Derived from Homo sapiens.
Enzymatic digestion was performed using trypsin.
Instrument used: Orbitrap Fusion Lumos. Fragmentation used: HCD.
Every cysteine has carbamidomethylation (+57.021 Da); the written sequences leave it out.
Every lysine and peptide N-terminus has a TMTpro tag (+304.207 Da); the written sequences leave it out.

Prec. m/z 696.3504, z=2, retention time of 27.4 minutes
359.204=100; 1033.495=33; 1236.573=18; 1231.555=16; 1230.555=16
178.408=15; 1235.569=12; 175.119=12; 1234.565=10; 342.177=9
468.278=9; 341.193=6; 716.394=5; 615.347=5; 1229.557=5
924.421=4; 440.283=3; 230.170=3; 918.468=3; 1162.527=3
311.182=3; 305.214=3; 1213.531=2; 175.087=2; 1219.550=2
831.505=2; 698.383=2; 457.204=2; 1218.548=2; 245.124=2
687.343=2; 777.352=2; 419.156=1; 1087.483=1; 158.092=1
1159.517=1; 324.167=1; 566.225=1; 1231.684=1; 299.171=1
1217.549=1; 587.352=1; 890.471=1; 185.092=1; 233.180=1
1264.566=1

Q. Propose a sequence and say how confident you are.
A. YFTW[+15.9949]DPSR
Estimated confidence: highly likely, 90%

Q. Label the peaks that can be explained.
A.
y3 359.204
b5 1033.495
y1 175.119
y3-NH3 342.177
b1 468.278
y3-H2O 341.193
b3 716.394
b2 615.347
y7 924.421
a1 440.283
b4 918.468
tag ion 305.214
b3-H2O 698.383
y4-NH3 457.204
y2-NH3 245.124
prec-H2O 2+ 687.343
y6 777.352
internal TW[+15.9949]D 419.156
y1-NH3 158.092
internal FTW[+15.9949]D 566.225
a2 587.352
a4 890.471
internal PS 185.092

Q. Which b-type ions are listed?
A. b1, b2, b3, b4 and b5.